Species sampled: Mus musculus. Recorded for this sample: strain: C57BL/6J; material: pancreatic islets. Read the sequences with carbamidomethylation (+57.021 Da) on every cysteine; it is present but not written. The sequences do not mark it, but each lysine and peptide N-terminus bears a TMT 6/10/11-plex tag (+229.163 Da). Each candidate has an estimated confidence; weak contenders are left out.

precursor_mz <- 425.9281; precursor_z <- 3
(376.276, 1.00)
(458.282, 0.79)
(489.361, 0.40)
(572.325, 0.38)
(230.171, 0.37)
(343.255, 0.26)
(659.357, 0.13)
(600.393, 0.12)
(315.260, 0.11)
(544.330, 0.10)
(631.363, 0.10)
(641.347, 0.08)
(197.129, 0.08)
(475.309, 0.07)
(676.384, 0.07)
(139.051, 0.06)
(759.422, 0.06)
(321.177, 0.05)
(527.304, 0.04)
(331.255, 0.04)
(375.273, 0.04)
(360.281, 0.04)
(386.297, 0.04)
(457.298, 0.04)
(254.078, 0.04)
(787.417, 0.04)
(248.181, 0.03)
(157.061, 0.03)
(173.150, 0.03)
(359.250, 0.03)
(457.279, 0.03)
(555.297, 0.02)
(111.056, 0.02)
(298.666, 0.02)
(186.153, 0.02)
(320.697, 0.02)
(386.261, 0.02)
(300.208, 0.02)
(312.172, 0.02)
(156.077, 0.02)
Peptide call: LN[Deamidated]NSQIK, probability 75%; LNN[Deamidated]SQIK, probability 25%
The doubt is over which residue is modified.
Protein: Lysosome-associated membrane glycoprotein 2 (Lamp2, P17047); Protein's organism: Mus musculus
Labelled peaks (first sequence):
(376.276, 1.00) y1
(458.282, 0.79) b2
(489.361, 0.40) y2
(572.325, 0.38) b3
(230.171, 0.37) cleaved tag
(343.255, 0.26) b1
(659.357, 0.13) b4
(600.393, 0.12) y3-NH3
(315.260, 0.11) a1
(544.330, 0.10) a3
(631.363, 0.10) a4
(641.347, 0.08) b4-H2O
(197.129, 0.08) unknown
(475.309, 0.07) unknown
(676.384, 0.07) unknown
(139.051, 0.06) unknown
(759.422, 0.06) a5
(321.177, 0.05) unknown
(527.304, 0.04) unknown
(331.255, 0.04) unknown
(375.273, 0.04) unknown
(360.281, 0.04) unknown
(386.297, 0.04) unknown
(457.298, 0.04) unknown
(254.078, 0.04) unknown
(787.417, 0.04) b5
(248.181, 0.03) unknown
(157.061, 0.03) unknown
(173.150, 0.03) unknown
(359.250, 0.03) y1-NH3
(457.279, 0.03) unknown
(555.297, 0.02) b3-NH3
(111.056, 0.02) unknown
(298.666, 0.02) unknown
(186.153, 0.02) unknown
(320.697, 0.02) unknown
(386.261, 0.02) unknown
(300.208, 0.02) unknown
(312.172, 0.02) unknown
(156.077, 0.02) unknown